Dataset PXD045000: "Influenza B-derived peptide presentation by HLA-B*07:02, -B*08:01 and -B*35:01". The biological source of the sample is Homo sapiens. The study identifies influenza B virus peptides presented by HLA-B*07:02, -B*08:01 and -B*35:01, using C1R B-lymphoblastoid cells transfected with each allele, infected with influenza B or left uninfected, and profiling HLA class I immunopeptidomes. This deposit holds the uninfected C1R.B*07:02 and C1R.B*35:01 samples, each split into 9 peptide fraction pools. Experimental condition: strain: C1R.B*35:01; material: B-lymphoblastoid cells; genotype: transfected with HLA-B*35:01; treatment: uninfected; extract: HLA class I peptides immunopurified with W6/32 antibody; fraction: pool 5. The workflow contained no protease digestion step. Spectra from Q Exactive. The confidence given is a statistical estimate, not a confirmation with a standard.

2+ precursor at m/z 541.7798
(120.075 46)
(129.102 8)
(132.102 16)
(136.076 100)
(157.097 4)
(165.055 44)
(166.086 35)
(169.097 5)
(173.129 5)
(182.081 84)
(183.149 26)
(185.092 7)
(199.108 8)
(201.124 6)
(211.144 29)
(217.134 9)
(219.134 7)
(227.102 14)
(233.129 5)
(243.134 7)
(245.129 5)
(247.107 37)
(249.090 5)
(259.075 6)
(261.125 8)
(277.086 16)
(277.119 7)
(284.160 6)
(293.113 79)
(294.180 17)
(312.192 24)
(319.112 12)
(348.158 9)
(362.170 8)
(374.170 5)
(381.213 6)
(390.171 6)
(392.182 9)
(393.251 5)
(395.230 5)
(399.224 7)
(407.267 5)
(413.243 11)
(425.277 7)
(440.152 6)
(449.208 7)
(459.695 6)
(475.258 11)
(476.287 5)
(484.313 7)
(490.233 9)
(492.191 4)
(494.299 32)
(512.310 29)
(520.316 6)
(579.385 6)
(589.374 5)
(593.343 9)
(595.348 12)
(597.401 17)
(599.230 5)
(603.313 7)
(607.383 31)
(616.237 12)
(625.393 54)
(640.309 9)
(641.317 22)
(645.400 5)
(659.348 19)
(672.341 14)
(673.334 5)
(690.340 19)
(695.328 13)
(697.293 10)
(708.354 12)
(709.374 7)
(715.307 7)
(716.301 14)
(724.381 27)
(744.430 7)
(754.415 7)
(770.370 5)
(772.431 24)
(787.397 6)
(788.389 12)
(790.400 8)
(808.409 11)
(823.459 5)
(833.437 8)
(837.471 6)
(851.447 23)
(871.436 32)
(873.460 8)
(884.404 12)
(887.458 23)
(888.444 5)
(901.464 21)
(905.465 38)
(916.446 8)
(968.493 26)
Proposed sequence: LPLTSLM(ox)EY, fairly high
Modifications: oxidation on M7
Chemical formula: C49H79N9O16S
Calculated mass: 1081.5365 Da
Error: +7.8 ppm
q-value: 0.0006
Protein match: Alpha-1,2-mannosyltransferase ALG9 (ALG9, Q9H6U8)
Protein positions: 325-333
Identified fragments:
m/z 136.076: Y immonium
m/z 182.081: y1
m/z 183.149: a2
m/z 211.144: b2
m/z 293.113: y2-H2O
m/z 294.180: internal-PLT-H2O
m/z 312.192: internal-PLT
m/z 348.158: internal-SLM(ox)
m/z 390.171: internal-LM(ox)E
m/z 399.224: internal-PLTS
m/z 407.267: b4-H2O
m/z 425.277: b4
m/z 440.152: y3-H2O
m/z 449.208: internal-TSLM(ox)
m/z 484.313: a5
m/z 494.299: b5-H2O
m/z 512.310: b5
m/z 597.401: a6
m/z 607.383: b6-H2O
m/z 625.393: b6
m/z 659.348: internal-PLTSLM(ox)
m/z 695.328: y6-CH4SO
m/z 744.430: a7
m/z 754.415: b7-H2O
m/z 772.431: b7
m/z 808.409: y7-CH4SO
m/z 837.471: b8-CH4SO
m/z 901.464: b8
m/z 905.465: y8-CH4SO